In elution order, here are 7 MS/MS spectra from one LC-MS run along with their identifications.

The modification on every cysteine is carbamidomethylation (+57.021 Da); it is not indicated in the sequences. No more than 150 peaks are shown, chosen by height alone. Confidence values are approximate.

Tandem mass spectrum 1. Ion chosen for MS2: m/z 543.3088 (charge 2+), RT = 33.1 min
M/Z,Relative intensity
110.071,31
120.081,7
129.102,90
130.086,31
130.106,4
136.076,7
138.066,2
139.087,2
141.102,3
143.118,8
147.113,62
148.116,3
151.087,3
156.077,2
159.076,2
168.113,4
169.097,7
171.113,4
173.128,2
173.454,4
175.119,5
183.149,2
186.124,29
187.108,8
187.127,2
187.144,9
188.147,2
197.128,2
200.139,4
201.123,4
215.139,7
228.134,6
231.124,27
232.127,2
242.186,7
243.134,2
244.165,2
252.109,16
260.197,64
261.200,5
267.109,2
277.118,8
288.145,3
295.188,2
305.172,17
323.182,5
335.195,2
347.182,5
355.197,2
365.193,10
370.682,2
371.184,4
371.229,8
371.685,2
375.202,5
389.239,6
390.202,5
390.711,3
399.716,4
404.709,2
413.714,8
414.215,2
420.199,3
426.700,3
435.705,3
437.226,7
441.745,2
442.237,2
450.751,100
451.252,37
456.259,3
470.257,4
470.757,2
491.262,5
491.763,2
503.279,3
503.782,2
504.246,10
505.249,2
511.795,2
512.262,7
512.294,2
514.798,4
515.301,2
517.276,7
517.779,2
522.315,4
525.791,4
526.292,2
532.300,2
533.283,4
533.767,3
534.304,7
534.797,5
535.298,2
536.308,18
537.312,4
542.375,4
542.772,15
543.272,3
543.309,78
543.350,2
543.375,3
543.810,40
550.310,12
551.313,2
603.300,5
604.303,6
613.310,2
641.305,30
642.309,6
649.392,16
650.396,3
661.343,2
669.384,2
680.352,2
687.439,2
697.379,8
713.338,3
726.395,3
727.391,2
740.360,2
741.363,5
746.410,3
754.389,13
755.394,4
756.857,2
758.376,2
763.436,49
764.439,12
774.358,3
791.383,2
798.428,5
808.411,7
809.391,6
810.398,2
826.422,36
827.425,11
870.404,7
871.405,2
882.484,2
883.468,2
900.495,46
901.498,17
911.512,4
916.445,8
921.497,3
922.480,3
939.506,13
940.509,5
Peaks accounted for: 450.751 -> y7++, 129.102 -> y1-H2O, 543.309 -> parent++, 260.197 -> y2, 147.113 -> y1, 763.436 -> y6, 900.495 -> y7, 543.810 -> parent++ 13C, 451.252 -> y7++ 13C, 826.422 -> b7, 130.086 -> y1-NH3, 110.071 -> imm H, 186.124 -> b2, 536.308 -> y4, 901.498 -> y7 13C, 305.172 -> b3-H2O, 252.109 -> internal-HN, 649.392 -> y5, 939.506 -> b8, 550.310 -> b5, 764.439 -> y6 13C, 827.425 -> b7 13C, 365.193 -> internal-HNI, 504.246 -> internal-NIFE, 277.118 -> internal-FE, 413.714 -> b7++, 371.229 -> y3-H2O, 697.379 -> b6, 169.097 -> b2-NH3, 808.411 -> b7-H2O, 437.226 -> b4, 120.081 -> imm F, 215.139 -> internal-EI-CO, 534.304 -> parent-H2O++, 512.262 -> internal-HNIF, 242.186 -> y2-H2O, 389.239 -> y3, 809.391 -> b7-NH3, 228.134 -> internal-NI, 798.428 -> a7, 323.182 -> b3, 390.202 -> internal-IFE, 940.509 -> b8 13C, 261.200 -> y2 13C, 534.797 -> parent-NH3++, 375.202 -> internal-NIF, 168.113 -> b2-H2O, 130.106 -> y1-H2O 13C, 522.315 -> a5, 514.798 -> y8++, 533.283 -> b5-NH3, 537.312 -> y4 13C, 200.139 -> internal-NI-CO, 470.257 -> b8++, 911.512 -> a8, 650.396 -> y5 13C, 922.480 -> b8-NH3, 921.497 -> b8-H2O, 746.410 -> y6-NH3, 148.116 -> y1 13C, 420.199 -> b4-NH3, 414.215 -> b7++ 13C, 295.188 -> a3, 404.709 -> b7-H2O++, 535.298 -> parent-NH3++ 13C, 532.300 -> b5-H2O, 515.301 -> y8++ 13C, 442.237 -> y7-NH3++, 883.468 -> y7-NH3, 551.313 -> b5 13C, 680.352 -> b6-NH3, 810.398 -> b7-NH3 13C, 505.249 -> internal-NIFE 13C, 441.745 -> y7-H2O++, 243.134 -> internal-EI, 882.484 -> y7-H2O, 470.757 -> b8++ 13C, 669.384 -> a6, 187.127 -> b2 13C
Proposed peptide: GKHNIFEIK
Estimated probability: 99%
Lower-ranked matches: none

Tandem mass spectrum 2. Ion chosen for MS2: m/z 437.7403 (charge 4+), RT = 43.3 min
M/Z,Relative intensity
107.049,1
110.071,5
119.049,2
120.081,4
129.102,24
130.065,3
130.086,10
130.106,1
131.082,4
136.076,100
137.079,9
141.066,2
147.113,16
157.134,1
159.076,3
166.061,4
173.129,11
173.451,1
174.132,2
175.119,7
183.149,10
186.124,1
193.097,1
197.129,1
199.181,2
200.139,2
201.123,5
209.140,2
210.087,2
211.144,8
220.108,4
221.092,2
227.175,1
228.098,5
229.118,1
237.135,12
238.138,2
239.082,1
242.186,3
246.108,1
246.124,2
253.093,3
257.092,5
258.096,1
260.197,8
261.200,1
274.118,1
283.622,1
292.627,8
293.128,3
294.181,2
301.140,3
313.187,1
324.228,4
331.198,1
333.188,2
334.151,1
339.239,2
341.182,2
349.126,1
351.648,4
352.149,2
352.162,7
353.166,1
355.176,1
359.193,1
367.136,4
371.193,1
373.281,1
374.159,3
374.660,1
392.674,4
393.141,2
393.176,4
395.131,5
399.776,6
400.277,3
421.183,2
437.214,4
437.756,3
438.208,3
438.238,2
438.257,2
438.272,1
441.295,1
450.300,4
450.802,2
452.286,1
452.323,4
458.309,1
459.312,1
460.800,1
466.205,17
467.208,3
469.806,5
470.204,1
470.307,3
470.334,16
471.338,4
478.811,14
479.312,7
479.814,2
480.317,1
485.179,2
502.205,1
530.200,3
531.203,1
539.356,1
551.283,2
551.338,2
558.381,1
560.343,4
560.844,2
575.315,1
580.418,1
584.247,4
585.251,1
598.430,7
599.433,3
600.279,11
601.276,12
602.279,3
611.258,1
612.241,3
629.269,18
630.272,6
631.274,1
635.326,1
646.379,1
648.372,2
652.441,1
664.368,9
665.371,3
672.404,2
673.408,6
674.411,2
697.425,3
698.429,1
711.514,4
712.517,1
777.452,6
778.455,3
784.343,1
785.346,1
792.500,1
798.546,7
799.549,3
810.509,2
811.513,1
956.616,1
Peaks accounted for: 136.076 -> imm Y, 129.102 -> y1-H2O, 629.269 -> b5, 466.205 -> b4, 147.113 -> y1, 470.334 -> y4, 478.811 -> y9++, 237.135 -> b2, 601.276 -> a5, 173.129 -> internal-SL-CO, 130.086 -> y1-NH3, 183.149 -> internal-PI-CO, 137.079 -> imm Y 13C, 260.197 -> y2, 211.144 -> internal-PI, 479.312 -> y9++ 13C, 352.162 -> b3, 798.546 -> y7, 598.430 -> y5, 630.272 -> b5 13C, 399.776 -> y7++, 110.071 -> imm H, 469.806 -> y9-H2O++, 228.098 -> internal-GTS-H2O, 201.123 -> internal-SL, 131.082 -> internal-GT-CO, 471.338 -> y4 13C, 324.228 -> internal-PIL, 452.323 -> y4-H2O, 450.300 -> y8++, 560.343 -> y10++, 367.136 -> internal-HDN, 711.514 -> y6, 159.076 -> internal-GT, 530.200 -> internal-HDNY, 467.208 -> b4 13C, 242.186 -> y2-H2O, 799.549 -> y7 13C, 602.279 -> a5 13C, 253.093 -> internal-HD, 400.277 -> y7++ 13C, 470.307 -> y9-H2O++ 13C, 599.433 -> y5 13C, 612.241 -> b5-NH3, 438.208 -> a4, 199.181 -> internal-IL-CO, 479.814 -> y9++ 13C2, 560.844 -> y10++ 13C, 221.092 -> internal-YG, 339.239 -> internal-LKP, 209.140 -> a2, 141.066 -> internal-GT-H2O, 450.802 -> y8++ 13C, 174.132 -> internal-SL-CO 13C, 238.138 -> b2 13C, 393.141 -> internal-DNY, 551.338 -> y10-H2O++, 441.295 -> y8-H2O++, 480.317 -> y9++ 13C3, 227.175 -> internal-IL, 712.517 -> y6 13C, 334.151 -> b3-H2O, 130.106 -> y1-H2O 13C, 373.281 -> y3, 631.274 -> b5 13C2, 956.616 -> y9, 353.166 -> b3 13C, 611.258 -> b5-H2O, 261.200 -> y2 13C, 531.203 -> internal-HDNY 13C, 359.193 -> internal-GTSL, 193.097 -> internal-YG-CO, 246.108 -> internal-GTS
Proposed peptide: VHDNYYGTSLKPILK
Estimated probability: 99%
Lower-ranked matches: none

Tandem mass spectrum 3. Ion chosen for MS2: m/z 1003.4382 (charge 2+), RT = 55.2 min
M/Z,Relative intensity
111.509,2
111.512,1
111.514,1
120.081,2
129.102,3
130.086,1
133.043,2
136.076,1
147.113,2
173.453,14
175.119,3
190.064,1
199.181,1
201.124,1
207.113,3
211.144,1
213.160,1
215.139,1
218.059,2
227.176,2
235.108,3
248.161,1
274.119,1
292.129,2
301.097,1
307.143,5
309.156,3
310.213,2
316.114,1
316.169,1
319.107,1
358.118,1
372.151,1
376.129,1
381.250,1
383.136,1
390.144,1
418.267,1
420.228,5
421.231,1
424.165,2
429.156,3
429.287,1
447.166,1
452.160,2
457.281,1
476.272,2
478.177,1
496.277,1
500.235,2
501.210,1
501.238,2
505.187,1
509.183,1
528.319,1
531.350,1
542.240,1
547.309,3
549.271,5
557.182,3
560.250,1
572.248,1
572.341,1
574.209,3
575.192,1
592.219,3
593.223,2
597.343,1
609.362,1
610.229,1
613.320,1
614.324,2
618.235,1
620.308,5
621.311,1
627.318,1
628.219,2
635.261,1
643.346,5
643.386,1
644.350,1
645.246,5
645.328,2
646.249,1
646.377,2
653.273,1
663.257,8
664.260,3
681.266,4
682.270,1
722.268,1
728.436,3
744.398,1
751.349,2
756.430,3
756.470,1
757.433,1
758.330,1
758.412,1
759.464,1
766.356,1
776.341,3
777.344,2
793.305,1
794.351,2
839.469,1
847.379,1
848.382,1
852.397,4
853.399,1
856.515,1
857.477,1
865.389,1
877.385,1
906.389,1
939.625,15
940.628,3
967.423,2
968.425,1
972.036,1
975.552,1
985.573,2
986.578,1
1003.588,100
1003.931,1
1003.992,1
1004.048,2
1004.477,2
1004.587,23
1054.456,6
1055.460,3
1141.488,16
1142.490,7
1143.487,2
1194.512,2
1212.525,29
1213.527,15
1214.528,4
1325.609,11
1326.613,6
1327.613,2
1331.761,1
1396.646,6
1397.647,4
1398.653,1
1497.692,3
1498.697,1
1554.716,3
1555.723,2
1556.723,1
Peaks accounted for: 1212.525 -> y11, 1141.488 -> y10, 1213.527 -> y11 13C, 1325.609 -> y12, 663.257 -> b7-H2O, 1142.490 -> y10 13C, 1396.646 -> y13, 1054.456 -> y9, 1326.613 -> y12 13C, 549.271 -> y4, 307.143 -> y2, 420.228 -> y3, 620.308 -> y5, 852.397 -> y7, 1397.647 -> y13 13C, 1214.528 -> y11 13C2, 681.266 -> b7, 776.341 -> b8-H2O, 1554.716 -> y15, 235.108 -> b2, 207.113 -> a2, 129.102 -> y1-H2O, 592.219 -> b6-H2O, 664.260 -> b7-H2O 13C, 1055.460 -> y9 13C, 1497.692 -> y14, 133.043 -> imm C(cam), 967.423 -> y8, 147.113 -> y1, 218.059 -> internal-GC, 751.349 -> y6, 1194.512 -> y11-H2O, 794.351 -> b8, 292.129 -> b3, 1555.723 -> y15 13C, 120.081 -> imm F, 1327.613 -> y12 13C2, 777.344 -> b8-H2O 13C, 452.160 -> b4, 593.223 -> b6-H2O 13C, 1143.487 -> y10 13C2, 424.165 -> a4, 847.379 -> b9-H2O, 390.144 -> internal-CGTA, 1498.697 -> y14 13C, 610.229 -> b6, 301.097 -> internal-CGT-H2O, 1398.653 -> y13 13C2, 319.107 -> internal-CGT, 130.086 -> y1-NH3, 968.425 -> y8 13C, 865.389 -> b9, 621.311 -> y5 13C, 376.129 -> internal-GCGT, 190.064 -> internal-GC-CO, 1556.723 -> y15 13C2, 853.399 -> y7 13C, 274.119 -> b3-H2O, 682.270 -> b7 13C, 877.385 -> y17-H2O++, 766.356 -> a8, 509.183 -> b5, 653.273 -> a7, 848.382 -> b9-H2O 13C, 421.231 -> y3 13C
Proposed peptide: SFGCGTAIASSDTMAELCK
Estimated probability: 99%
Lower-ranked matches: none

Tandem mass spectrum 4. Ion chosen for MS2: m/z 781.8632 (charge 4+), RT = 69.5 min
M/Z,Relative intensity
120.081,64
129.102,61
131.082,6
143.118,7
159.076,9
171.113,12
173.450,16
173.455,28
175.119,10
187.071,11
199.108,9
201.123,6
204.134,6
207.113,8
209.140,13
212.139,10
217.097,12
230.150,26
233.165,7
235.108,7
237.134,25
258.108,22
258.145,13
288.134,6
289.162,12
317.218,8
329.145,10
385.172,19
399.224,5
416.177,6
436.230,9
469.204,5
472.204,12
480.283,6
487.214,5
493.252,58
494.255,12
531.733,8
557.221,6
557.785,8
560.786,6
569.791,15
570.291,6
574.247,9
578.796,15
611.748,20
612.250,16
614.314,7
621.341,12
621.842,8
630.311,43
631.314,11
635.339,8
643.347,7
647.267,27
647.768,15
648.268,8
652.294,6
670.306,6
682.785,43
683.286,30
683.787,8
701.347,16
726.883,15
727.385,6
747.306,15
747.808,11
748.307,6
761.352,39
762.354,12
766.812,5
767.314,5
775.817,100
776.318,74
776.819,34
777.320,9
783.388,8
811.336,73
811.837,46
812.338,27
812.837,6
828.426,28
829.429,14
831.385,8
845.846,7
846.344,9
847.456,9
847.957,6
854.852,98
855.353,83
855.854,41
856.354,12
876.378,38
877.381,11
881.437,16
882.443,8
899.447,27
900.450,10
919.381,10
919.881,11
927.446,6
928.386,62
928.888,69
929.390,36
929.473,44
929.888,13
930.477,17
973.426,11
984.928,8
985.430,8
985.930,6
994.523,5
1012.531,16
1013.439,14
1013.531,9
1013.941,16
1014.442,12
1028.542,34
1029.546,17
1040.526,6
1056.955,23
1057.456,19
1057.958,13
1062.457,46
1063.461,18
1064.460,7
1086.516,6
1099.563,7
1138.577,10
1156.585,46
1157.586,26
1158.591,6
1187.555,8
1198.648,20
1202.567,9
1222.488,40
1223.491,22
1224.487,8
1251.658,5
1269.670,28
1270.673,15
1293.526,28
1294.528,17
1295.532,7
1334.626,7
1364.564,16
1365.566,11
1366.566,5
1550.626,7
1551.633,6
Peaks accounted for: 775.817 -> y13++, 854.852 -> y15++, 855.353 -> y15++ 13C, 776.318 -> y13++ 13C, 811.336 -> y14++, 928.888 -> y16++ 13C, 120.081 -> imm F, 928.386 -> y16++, 493.252 -> y4, 811.837 -> y14++ 13C, 1156.585 -> b12, 1062.457 -> y8, 630.311 -> y5, 682.785 -> y11++, 855.854 -> y15++ 13C2, 1222.488 -> y9, 761.352 -> y6, 876.378 -> y7, 929.390 -> y16++ 13C2, 776.819 -> y13++ 13C2, 683.286 -> y11++ 13C, 1293.526 -> y10, 1269.670 -> b13, 647.267 -> y10++, 812.338 -> y14++ 13C2, 899.447 -> b9, 1157.586 -> b12 13C, 230.150 -> b2, 1056.955 -> y19++, 1223.491 -> y9 13C, 258.108 -> internal-AGE, 611.748 -> y9++, 385.172 -> internal-PTGE, 1057.456 -> y19++ 13C, 1063.461 -> y8 13C, 1294.528 -> y10 13C, 881.437 -> b9-H2O, 612.250 -> y9++ 13C, 1012.531 -> b10, 1013.941 -> y18++ 13C, 701.347 -> b7, 1364.564 -> y11, 747.306 -> y12++, 647.768 -> y10++ 13C, 1270.673 -> b13 13C, 578.796 -> b12++, 569.791 -> b12-H2O++, 1013.439 -> y18++, 929.888 -> y16++ 13C3, 1057.958 -> y19++ 13C2, 258.145 -> internal-LSG, 762.354 -> y6 13C, 1014.442 -> y18++ 13C2, 289.162 -> y2, 472.204 -> internal-PTGES, 856.354 -> y15++ 13C3, 494.255 -> y4 13C, 217.097 -> internal-FS-H2O, 171.113 -> internal-GL, 877.381 -> y7 13C, 747.808 -> y12++ 13C, 919.881 -> y16-H2O++ 13C, 187.071 -> internal-GE, 1365.566 -> y11 13C, 631.314 -> y5 13C, 212.139 -> b2-H2O, 1138.577 -> b12-H2O, 175.119 -> y1, 329.145 -> internal-AGEA, 900.450 -> b9 13C, 919.381 -> y16-H2O++, 199.108 -> internal-PT, 777.320 -> y13++ 13C3, 1013.531 -> b10 13C, 436.230 -> y3, 846.344 -> y15-NH3++, 984.928 -> y17++, 635.339 -> b13++, 683.787 -> y11++ 13C2, 882.443 -> b9-H2O 13C, 985.430 -> y17++ 13C, 531.733 -> y8++, 1224.487 -> y9 13C2, 648.268 -> y10++ 13C2, 207.113 -> internal-FS-CO, 235.108 -> internal-FS, 1550.626 -> y13, 143.118 -> internal-GL-CO, 614.314 -> b6, 1099.563 -> b11, 1295.532 -> y10 13C2, 845.846 -> y15-H2O++, 1064.460 -> y8 13C2, 1551.633 -> y13 13C, 748.307 -> y12++ 13C2, 570.291 -> b12-H2O++ 13C, 1158.591 -> b12 13C2, 812.837 -> y14++ 13C3, 985.930 -> y17++ 13C2, 201.123 -> internal-LS, 1366.566 -> y11 13C2, 766.812 -> y13-H2O++, 994.523 -> b10-H2O, 767.314 -> y13-H2O++ 13C, 1251.658 -> b13-H2O, 399.224 -> internal-SPTL
Proposed peptide: TKPTGESPTLSGLFSAGEAACWDMHGFNR
Estimated probability: 99%
Lower-ranked matches: none
Likely also present: ASSDNVSAVGGSLGIVTGQYYGLK/3 at m/z 781.73, with 159.076 -> b2, 317.218 -> y3, 480.283 -> y4, 574.247 -> b6, 643.347 -> y5, 828.426 -> y7, 831.385 -> b9, 929.473 -> y8, 1028.542 -> y9, 1198.648 -> y11, 1202.567 -> b14

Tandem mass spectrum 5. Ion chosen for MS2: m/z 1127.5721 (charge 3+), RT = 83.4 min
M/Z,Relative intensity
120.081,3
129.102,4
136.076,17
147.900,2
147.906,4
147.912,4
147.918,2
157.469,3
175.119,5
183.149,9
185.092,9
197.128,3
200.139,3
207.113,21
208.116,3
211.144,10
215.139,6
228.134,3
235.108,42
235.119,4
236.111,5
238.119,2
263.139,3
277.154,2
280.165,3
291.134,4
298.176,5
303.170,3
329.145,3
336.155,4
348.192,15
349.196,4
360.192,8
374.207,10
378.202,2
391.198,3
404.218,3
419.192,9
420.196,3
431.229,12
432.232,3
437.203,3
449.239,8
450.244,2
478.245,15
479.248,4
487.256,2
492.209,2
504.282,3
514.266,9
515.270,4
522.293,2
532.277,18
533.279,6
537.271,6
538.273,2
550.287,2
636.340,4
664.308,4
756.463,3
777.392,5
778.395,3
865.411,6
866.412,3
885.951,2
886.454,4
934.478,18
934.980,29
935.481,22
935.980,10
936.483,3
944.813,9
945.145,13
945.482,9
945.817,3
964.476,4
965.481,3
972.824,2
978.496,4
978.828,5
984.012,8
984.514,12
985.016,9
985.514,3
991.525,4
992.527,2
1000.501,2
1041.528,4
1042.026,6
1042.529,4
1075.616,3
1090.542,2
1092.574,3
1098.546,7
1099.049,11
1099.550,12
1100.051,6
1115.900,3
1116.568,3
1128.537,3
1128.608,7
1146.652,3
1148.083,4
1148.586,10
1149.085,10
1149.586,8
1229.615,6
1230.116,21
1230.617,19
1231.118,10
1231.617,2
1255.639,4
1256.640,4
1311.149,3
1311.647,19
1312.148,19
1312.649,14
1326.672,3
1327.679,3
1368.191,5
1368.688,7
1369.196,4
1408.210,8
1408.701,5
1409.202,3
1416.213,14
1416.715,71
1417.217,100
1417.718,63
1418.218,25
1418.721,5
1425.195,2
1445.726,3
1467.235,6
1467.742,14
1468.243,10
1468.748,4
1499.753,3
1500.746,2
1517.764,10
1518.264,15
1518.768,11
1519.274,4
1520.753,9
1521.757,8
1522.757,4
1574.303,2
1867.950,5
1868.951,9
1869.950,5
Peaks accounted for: 235.108 -> b2, 934.980 -> y17++ 13C, 935.481 -> y17++ 13C2, 207.113 -> a2, 934.478 -> y17++, 532.277 -> b5-H2O, 136.076 -> imm Y, 348.192 -> b3, 478.245 -> y4, 1416.213 -> y25++, 431.229 -> b4-H2O, 984.514 -> y18++ 13C, 1099.550 -> y20++ 13C2, 1099.049 -> y20++ 13C, 1149.085 -> y21++ 13C2, 935.980 -> y17++ 13C3, 1148.586 -> y21++ 13C, 374.207 -> internal-PIY, 1868.951 -> y17 13C, 1520.753 -> y14, 985.016 -> y18++ 13C2, 1149.586 -> y21++ 13C3, 449.239 -> b4, 360.192 -> internal-YIT-H2O, 1521.757 -> y14 13C, 984.012 -> y18++, 1098.546 -> y20++, 533.279 -> b5-H2O 13C, 1100.051 -> y20++ 13C3, 537.271 -> internal-PIYY, 1229.615 -> y22++, 1042.026 -> y19++ 13C, 175.119 -> y1, 1869.950 -> y17 13C2, 236.111 -> b2 13C, 1867.950 -> y17, 777.392 -> y7, 479.248 -> internal-YITT, 886.454 -> y16++ 13C, 1522.757 -> y14 13C2, 636.340 -> internal-PIYYV, 1256.640 -> y11 13C, 336.155 -> internal-AYT, 349.196 -> b3 13C, 664.308 -> y6, 1255.639 -> y11, 1148.083 -> y21++, 1042.529 -> y19++ 13C2, 991.525 -> y9, 1041.528 -> y19++, 1311.149 -> y23++, 437.203 -> internal-AYTT, 1092.574 -> y10, 1327.679 -> y12 13C, 778.395 -> y7 13C, 1326.672 -> y12, 208.116 -> a2 13C, 1445.726 -> y13-H2O, 432.232 -> b4-H2O 13C, 329.145 -> internal-VND, 985.514 -> y18++ 13C3, 492.209 -> internal-YVND, 487.256 -> y9-H2O++, 550.287 -> b5, 538.273 -> internal-PIYY 13C, 992.527 -> y9 13C, 885.951 -> y16++, 450.244 -> b4 13C, 378.202 -> internal-YIT, 522.293 -> a5
Proposed peptide: AYITTPIYYVNDVPHIGHAYTTIIADTMAR
Estimated probability: 99%
Lower-ranked matches: none

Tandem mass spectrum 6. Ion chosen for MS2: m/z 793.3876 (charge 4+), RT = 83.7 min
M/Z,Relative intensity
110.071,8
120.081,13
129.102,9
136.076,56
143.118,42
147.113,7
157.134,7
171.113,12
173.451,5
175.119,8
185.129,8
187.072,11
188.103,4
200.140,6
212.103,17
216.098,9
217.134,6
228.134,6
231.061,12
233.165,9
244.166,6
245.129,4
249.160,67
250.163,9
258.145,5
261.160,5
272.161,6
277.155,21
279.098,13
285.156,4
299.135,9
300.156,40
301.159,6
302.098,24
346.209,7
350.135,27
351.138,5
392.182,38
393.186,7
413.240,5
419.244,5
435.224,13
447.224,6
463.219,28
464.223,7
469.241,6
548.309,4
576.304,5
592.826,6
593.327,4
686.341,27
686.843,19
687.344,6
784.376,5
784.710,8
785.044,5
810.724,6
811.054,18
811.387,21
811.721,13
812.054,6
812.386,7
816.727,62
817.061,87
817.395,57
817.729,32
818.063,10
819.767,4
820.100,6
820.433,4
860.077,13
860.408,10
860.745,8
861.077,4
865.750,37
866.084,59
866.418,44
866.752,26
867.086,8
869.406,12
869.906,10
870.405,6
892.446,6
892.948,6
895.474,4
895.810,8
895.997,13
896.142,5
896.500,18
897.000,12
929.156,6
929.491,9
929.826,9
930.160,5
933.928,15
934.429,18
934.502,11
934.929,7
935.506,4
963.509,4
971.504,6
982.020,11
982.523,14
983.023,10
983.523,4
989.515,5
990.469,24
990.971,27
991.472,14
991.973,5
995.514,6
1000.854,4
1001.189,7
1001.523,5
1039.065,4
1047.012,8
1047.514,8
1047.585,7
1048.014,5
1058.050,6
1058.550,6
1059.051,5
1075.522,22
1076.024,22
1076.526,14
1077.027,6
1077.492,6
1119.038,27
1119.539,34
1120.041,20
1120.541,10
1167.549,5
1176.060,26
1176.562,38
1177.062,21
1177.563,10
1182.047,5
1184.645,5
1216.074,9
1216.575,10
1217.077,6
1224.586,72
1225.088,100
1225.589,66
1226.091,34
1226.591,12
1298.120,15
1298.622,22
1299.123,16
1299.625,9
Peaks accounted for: 1225.088 -> y20++ 13C, 817.061 -> y20+++ 13C, 1224.586 -> y20++, 249.160 -> a2, 1225.589 -> y20++ 13C2, 816.727 -> y20+++, 866.084 -> y21+++ 13C, 817.395 -> y20+++ 13C2, 136.076 -> imm Y, 866.418 -> y21+++ 13C2, 143.118 -> internal-GL-CO, 300.156 -> internal-DAI, 392.182 -> b3, 1176.562 -> y19++ 13C, 865.750 -> y21+++, 1226.091 -> y20++ 13C3, 1119.539 -> y18++ 13C, 817.729 -> y20+++ 13C3, 463.219 -> b4, 350.135 -> internal-YDA, 1119.038 -> y18++, 686.341 -> y10++, 990.971 -> y15++ 13C, 866.752 -> y21+++ 13C3, 1176.060 -> y19++, 990.469 -> y15++, 1075.522 -> y17++, 1298.622 -> y21++ 13C, 1076.024 -> y17++ 13C, 1177.062 -> y19++ 13C2, 277.155 -> b2, 1120.041 -> y18++ 13C2, 686.843 -> y10++ 13C, 934.429 -> y14++ 13C, 212.103 -> internal-PN, 1299.123 -> y21++ 13C2, 1298.120 -> y21++, 933.928 -> y14++, 1076.526 -> y17++ 13C2, 991.472 -> y15++ 13C2, 120.081 -> imm F, 279.098 -> internal-YD, 435.224 -> a4, 171.113 -> internal-GL, 869.406 -> y13++, 187.072 -> internal-DA, 1177.563 -> y19++ 13C3, 1216.575 -> y20-NH3++ 13C, 1120.541 -> y18++ 13C3, 869.906 -> y13++ 13C, 1299.625 -> y21++ 13C3, 1216.074 -> y20-NH3++, 250.163 -> a2 13C, 233.165 -> internal-IF-CO, 299.135 -> internal-PNS, 784.710 -> y19+++ 13C, 1047.514 -> y16++ 13C, 110.071 -> imm H, 185.129 -> internal-AI, 175.119 -> y1, 1047.012 -> y16++, 393.186 -> b3 13C, 157.134 -> internal-AI-CO, 464.223 -> b4 13C, 934.929 -> y14++ 13C2, 1217.077 -> y20-NH3++ 13C2, 687.344 -> y10++ 13C2, 1077.027 -> y17++ 13C3, 301.159 -> internal-DAI 13C, 870.405 -> y13++ 13C2, 217.134 -> internal-FP-CO, 971.504 -> y7, 447.224 -> internal-DAIF, 469.241 -> internal-PNSGL, 419.244 -> y3, 785.044 -> y19+++ 13C2, 258.145 -> internal-SGL, 784.376 -> y19+++, 413.240 -> internal-GLLE, 1048.014 -> y16++ 13C2, 576.304 -> b5, 1167.549 -> y19-NH3++, 991.973 -> y15++ 13C3, 351.138 -> internal-YDA 13C, 261.160 -> internal-IF, 245.129 -> internal-FP, 548.309 -> a5
Proposed peptide: IYDAIFPNSGLLENHDERDFYLELMR
Estimated probability: 99%
Lower-ranked matches: none

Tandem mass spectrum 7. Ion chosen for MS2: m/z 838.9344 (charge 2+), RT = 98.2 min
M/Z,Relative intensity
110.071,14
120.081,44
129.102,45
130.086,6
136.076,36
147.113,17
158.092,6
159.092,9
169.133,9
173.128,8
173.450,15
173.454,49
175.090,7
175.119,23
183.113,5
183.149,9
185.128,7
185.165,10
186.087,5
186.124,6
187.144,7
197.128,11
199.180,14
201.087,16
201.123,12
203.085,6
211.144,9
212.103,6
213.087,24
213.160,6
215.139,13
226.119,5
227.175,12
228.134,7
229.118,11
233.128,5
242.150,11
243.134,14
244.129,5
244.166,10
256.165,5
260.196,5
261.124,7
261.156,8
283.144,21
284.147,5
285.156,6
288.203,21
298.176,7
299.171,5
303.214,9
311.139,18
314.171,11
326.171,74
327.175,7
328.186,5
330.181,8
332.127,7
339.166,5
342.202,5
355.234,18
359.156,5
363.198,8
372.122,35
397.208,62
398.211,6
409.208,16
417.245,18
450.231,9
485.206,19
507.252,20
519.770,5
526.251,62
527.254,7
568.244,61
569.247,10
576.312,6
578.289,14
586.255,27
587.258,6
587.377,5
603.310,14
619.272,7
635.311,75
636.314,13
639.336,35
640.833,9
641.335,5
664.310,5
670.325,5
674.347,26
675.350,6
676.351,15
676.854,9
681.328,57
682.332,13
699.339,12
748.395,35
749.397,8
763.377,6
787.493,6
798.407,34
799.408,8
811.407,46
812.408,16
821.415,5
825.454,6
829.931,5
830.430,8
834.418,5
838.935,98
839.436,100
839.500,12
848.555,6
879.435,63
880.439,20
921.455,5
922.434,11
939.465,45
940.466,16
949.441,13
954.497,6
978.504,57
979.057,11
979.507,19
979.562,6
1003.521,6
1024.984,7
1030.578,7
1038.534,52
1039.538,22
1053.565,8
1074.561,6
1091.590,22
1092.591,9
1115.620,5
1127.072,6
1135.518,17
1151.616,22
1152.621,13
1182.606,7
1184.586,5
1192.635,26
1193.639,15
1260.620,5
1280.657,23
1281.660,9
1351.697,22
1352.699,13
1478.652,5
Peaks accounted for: 839.436 -> parent++ 13C, 838.935 -> parent++, 129.102 -> y1-H2O, 120.081 -> imm F, 147.113 -> y1, 201.123 -> b2, 330.181 -> b3-H2O, 173.128 -> a2, 1053.565 -> y9, 830.430 -> parent-H2O++ 13C, 1182.606 -> y10, 130.086 -> y1-NH3, 825.454 -> y7, 954.497 -> y8, 829.931 -> parent-H2O++, 183.113 -> b2-H2O
Proposed peptide: LSFFEVESIVMTFK
Estimated probability: 90%
Lower-ranked matches: none

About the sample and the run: The study covers Sulfurospirillum multivorans and Sulfurospirillum cavolei NBRC 109482. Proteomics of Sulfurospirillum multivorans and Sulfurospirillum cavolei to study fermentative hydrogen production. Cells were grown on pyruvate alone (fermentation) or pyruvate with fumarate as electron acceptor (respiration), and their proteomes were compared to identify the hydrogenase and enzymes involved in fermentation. Cells lysed by bead mill; crude extract run briefly into SDS gel, band excised, reduced, alkylated, trypsin digested, ZipTip desalted; nano-LC C18 90 min gradient, Orbitrap Fusion DDA with HCD. Sample details: material: cells; extract: crude extract, short SDS gel cleanup. Cleaved with trypsin. How were the spectra acquired? On Orbitrap Fusion, using HCD.